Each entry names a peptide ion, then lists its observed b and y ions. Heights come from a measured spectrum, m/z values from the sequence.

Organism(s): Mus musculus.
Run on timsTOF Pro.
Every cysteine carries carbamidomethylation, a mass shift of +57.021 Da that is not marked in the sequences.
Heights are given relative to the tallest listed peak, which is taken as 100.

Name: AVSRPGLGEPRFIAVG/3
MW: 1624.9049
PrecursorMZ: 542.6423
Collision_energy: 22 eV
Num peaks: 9
434.238 62 b9++
634.349 84 b12++
681.404 50 b7
690.891 84 b13++
726.410 100 b14++
728.407 84 y14++
738.426 60 b8
759.451 34 y7
775.944 82 b15++

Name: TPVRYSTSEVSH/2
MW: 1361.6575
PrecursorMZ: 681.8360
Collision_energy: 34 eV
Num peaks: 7
342.177 54 y3
454.277 45 b4
704.373 100 b6
805.420 36 b7
892.452 31 b8
1021.495 43 b9
1065.496 20 y9

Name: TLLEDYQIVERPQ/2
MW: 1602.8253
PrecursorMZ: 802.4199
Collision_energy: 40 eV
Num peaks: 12
328.223 74 b3
400.230 46 y3
457.266 48 b4
529.273 64 y4
572.293 12 b5
628.341 100 y5
735.356 31 b6
741.425 71 y6
863.415 8 b7
869.484 54 y7
976.499 21 b8
1032.547 33 y8

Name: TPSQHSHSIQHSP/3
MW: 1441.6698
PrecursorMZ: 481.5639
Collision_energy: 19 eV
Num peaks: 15
340.162 24 y3
414.198 66 b4
446.717 100 y8++
468.220 83 y4
488.236 76 b9++
552.265 48 b10++
581.304 41 y5
620.794 44 b11++
622.792 35 y11++
638.289 33 b6
664.311 77 b12++
668.336 30 y6
671.318 50 y12++
805.395 44 y7
975.464 41 b9

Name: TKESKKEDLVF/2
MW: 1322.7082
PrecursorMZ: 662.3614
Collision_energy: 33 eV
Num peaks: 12
359.193 78 b3
378.239 66 y3
446.225 56 b4
574.320 43 b5
702.414 78 b6
750.403 46 y6
831.457 29 b7
878.498 21 y7
946.484 63 b8
965.530 49 y8
1059.568 100 b9
1094.573 57 y9

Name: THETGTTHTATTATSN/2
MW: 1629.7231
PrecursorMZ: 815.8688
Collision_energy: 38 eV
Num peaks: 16
321.140 31 y3
368.156 100 b3
392.178 54 y4
469.204 20 b4
493.225 51 y5
526.226 21 b5
594.273 83 y6
627.273 42 b6
665.310 13 y7
728.321 55 b7
766.358 61 y8
865.380 44 b8
903.417 31 y9
966.428 46 b9
1004.464 31 y10
1037.465 26 b10

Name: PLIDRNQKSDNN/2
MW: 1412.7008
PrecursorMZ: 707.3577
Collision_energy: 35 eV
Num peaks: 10
439.255 100 b4
449.163 34 y4
577.258 57 y5
595.356 81 b5
705.316 26 y6
709.399 77 b6
819.359 55 y7
837.458 79 b7
965.553 27 b8
975.460 25 y8

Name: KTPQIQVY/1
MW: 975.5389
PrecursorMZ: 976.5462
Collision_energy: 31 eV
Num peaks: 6
455.261 100 b4
568.345 94 b5
696.404 74 b6
747.404 77 y6
795.472 35 b7
848.451 40 y7

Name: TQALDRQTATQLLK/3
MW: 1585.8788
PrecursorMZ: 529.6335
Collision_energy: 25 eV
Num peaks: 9
373.281 30 y3
529.819 55 y9++
587.333 60 y10++
602.387 23 y5
643.875 58 y11++
679.394 100 y12++
685.363 36 b6
743.423 36 y13++
813.421 35 b7

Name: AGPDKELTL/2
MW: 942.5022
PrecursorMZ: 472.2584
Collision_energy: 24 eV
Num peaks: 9
341.146 43 b4
469.241 26 b5
598.283 40 b6
603.371 49 y5
711.367 100 b7
718.398 35 y6
812.415 58 b8
815.451 24 y7
872.472 13 y8

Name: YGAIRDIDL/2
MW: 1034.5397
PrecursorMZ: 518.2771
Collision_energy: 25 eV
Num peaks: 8
561.314 14 b5
631.341 54 y5
676.341 34 b6
744.425 22 y6
789.425 50 b7
815.462 47 y7
872.484 100 y8
904.452 43 b8